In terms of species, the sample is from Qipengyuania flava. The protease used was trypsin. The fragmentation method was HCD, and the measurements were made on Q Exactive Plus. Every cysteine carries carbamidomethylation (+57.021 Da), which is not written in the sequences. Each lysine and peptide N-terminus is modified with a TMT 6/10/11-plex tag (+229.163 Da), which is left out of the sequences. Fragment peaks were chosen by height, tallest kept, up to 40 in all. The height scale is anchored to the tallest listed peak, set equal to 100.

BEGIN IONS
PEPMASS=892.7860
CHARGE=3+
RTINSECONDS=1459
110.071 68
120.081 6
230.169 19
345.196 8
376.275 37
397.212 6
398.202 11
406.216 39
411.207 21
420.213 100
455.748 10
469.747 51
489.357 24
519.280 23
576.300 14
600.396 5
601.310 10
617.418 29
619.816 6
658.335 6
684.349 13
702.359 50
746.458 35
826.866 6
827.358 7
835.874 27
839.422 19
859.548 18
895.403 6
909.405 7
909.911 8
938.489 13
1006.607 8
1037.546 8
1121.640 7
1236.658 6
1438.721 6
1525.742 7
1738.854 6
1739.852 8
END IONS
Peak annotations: {"110.071": "H immonium", "120.081": "F immonium", "230.169": "whole tag", "345.196": "b1", "376.275": "y1", "411.207": "b6-18(2+)", "420.213": "b6(2+)", "469.747": "b7(2+)", "489.357": "y2", "519.280": "b8(2+)", "576.300": "b9(2+)", "600.396": "y3-17", "601.310": "b4", "617.418": "y3", "619.816": "b10(2+)", "684.349": "b5-18", "702.359": "b5", "746.458": "y4", "826.866": "b14-18(2+)", "827.358": "b14-17(2+)", "835.874": "b14(2+)", "839.422": "b6", "859.548": "y5", "909.405": "b15(2+)", "909.911": "b15(2+) 13C", "938.489": "b7", "1006.607": "y6", "1037.546": "b8", "1121.640": "y7", "1236.658": "y8", "1438.721": "y10", "1525.742": "y11", "1738.854": "y13", "1739.852": "y13 13C"}
Proposed peptides: {"DQGATHVVNSSDDDFLEQLK": 0.99}
Molecular formula: C109[13C]8H184N28[15N]2O41
Error: -3.1 ppm
Intensity explained: 90%
Backbone bonds with an ion: 16 of 19
Precursor neutral mass: 2675.336 Da
Order not fixed by the main ion series: Q2-A4, S11-D12